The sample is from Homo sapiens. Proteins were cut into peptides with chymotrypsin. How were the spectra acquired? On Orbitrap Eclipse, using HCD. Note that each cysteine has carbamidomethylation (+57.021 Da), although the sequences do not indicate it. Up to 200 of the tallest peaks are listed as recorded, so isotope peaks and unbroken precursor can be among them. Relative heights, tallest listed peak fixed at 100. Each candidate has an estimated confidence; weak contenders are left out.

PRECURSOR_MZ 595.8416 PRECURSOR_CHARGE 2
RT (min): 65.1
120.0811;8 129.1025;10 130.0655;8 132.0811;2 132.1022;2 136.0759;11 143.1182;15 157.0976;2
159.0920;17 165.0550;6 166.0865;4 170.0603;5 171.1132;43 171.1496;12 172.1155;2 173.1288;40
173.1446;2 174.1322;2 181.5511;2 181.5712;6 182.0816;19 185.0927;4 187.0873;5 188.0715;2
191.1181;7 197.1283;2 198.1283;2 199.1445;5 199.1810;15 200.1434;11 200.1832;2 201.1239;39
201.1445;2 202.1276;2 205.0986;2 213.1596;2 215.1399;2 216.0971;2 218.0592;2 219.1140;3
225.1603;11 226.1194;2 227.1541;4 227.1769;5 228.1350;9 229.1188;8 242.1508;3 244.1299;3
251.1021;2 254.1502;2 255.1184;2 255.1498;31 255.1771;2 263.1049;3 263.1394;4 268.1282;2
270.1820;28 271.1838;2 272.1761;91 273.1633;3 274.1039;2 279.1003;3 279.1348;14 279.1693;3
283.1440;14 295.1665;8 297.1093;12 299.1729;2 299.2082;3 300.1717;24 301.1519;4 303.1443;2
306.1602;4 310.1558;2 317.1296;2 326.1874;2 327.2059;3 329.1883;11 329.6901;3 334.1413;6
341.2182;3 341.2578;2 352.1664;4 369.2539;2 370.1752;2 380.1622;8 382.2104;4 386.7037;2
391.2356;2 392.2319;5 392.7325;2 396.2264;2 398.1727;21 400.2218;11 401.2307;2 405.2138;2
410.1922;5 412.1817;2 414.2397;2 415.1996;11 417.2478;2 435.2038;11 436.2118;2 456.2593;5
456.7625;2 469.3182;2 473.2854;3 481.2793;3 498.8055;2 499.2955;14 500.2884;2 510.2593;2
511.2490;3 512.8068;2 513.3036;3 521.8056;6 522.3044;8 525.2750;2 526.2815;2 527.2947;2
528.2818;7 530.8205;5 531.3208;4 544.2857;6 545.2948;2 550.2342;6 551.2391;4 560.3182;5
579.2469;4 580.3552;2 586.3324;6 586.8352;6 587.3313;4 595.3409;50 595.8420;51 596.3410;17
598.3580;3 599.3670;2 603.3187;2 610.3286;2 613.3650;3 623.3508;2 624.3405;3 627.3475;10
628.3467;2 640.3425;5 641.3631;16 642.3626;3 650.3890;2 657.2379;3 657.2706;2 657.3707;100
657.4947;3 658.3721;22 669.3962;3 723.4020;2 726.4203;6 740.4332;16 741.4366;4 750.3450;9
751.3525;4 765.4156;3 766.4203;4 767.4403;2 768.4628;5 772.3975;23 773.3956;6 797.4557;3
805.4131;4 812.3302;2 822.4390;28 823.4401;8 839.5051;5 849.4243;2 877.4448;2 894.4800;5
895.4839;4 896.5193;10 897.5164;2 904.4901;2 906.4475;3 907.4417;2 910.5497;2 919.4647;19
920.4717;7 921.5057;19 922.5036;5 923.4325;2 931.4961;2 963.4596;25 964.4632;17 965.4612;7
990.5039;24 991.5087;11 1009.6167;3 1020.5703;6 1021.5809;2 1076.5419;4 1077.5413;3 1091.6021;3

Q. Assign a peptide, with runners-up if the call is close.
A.
1. VAVVGDKVQLY: 0.99

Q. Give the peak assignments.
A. 182.0816 y1 +Y; 295.1665 y2 +L; 650.3890 y5 +KVQ; 765.4156 y6 +D; 822.4390 y7 +G; 921.5057 y8 +V; 1020.5703 y9 +V; 1091.6021 y10 +A; 171.1132 b2 +VA; 270.1820 b3 +V; 369.2539 b4 +V; 669.3962 b7 +GDK; 768.4628 b8 +V; 896.5193 b9 +Q; 1009.6167 b10 +L; 405.2138 y3-18; 805.4131 y7-17; 904.4901 y8-17; 143.1182 a2; 341.2578 a4; 586.8352 precursor-18(2+); 595.8420 precursor(2+); 136.0759 Imm-Y; 172.1155 b2 isotope; 271.1838 b3 isotope; 587.3313 precursor-18(2+) isotope; 596.3410 precursor(2+) isotope; 823.4401 y7 isotope; 897.5164 b9 isotope; 922.5036 y8 isotope; 1021.5809 y9 isotope

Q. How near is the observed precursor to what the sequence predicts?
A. m/z (calc) = 595.8426; error = -1.7 ppm.

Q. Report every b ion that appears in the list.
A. b2, b3, b4, b7, b8, b9 and b10.

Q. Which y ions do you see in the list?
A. y1, y2, y5, y6, y7, y8, y9 and y10.

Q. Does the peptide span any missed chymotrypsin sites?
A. Yes; the enzyme missed 1, after L10.